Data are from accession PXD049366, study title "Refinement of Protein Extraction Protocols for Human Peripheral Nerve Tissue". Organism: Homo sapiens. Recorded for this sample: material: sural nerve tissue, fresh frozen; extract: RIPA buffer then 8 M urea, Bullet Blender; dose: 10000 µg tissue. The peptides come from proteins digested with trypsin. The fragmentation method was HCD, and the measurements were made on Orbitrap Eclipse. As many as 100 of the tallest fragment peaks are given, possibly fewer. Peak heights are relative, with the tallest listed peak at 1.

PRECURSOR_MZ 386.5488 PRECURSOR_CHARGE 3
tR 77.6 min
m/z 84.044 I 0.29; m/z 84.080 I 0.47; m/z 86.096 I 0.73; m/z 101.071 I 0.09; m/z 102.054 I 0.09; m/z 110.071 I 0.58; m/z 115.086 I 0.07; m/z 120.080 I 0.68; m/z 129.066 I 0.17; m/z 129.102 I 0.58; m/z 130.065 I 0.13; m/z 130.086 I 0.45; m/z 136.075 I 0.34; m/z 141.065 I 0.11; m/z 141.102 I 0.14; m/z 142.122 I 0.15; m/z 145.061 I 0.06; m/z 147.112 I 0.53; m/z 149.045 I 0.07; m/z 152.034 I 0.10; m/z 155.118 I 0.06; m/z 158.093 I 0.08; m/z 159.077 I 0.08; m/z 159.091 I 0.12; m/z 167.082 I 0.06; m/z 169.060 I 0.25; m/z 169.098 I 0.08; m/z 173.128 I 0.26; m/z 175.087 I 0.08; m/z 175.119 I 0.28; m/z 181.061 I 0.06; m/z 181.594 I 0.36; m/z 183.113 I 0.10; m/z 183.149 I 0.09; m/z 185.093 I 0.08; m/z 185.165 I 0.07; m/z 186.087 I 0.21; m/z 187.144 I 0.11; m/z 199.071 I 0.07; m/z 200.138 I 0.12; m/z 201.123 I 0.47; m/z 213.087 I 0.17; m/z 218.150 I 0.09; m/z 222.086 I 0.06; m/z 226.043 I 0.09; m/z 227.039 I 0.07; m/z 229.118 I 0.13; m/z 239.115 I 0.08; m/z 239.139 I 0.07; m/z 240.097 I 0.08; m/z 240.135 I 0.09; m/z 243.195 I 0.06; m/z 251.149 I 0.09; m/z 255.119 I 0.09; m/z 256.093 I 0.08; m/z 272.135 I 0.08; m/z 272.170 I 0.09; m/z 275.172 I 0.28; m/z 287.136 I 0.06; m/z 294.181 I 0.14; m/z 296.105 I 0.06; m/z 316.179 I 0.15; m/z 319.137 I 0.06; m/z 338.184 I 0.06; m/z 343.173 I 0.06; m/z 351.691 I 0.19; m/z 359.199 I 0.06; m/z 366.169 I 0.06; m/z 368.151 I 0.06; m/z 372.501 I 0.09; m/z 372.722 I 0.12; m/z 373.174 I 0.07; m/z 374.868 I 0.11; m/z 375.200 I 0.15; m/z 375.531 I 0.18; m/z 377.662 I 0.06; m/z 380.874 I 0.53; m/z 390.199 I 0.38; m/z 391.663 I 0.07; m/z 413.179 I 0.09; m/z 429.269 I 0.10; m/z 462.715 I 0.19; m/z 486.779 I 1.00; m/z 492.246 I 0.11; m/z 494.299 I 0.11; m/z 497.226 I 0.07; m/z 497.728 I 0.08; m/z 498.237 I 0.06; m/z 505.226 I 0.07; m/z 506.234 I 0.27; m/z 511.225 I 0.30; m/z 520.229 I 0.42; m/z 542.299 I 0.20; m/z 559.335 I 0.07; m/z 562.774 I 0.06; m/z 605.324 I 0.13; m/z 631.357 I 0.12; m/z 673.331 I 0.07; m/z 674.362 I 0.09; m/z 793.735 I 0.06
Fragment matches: 147.112 -> y1 +K, 294.181 -> y2 +F, 494.299 -> y4 +TV, 631.357 -> y5 +H, 316.179 -> y5++, 372.722 -> y6++ +L, 429.269 -> y7++ +L, 486.779 -> y8++ +D, 186.087 -> b2 +GQ, 129.102 -> y1-H2O, 130.086 -> y1-NH3, 239.139 -> y4-NH3++, 542.299 -> y9-NH3++, 169.060 -> b2-NH3, 158.093 -> a2, 380.874 -> p-NH3+++, 338.184 -> internal-HTV, 84.044 -> immonium Q-NH3, 84.080 -> immonium K-NH3, 86.096 -> immonium L/I, 101.071 -> immonium Q, 110.071 -> immonium H, 120.080 -> immonium F
Sequence: GQDLLHTVFK
Confidence: secure
Alternatives: none found
Formula: C53H84N14O15 | Calculated mass: 1156.6241 Da | Precursor mass error: +0.4 ppm | Matched intensity: 44% | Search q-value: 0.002 | Species: Homo sapiens | Precursor neutral mass: 1156.625 Da | Specificity: one end was not made by the enzyme | Residues whose order the peaks leave open: G1-Q2, T7-V8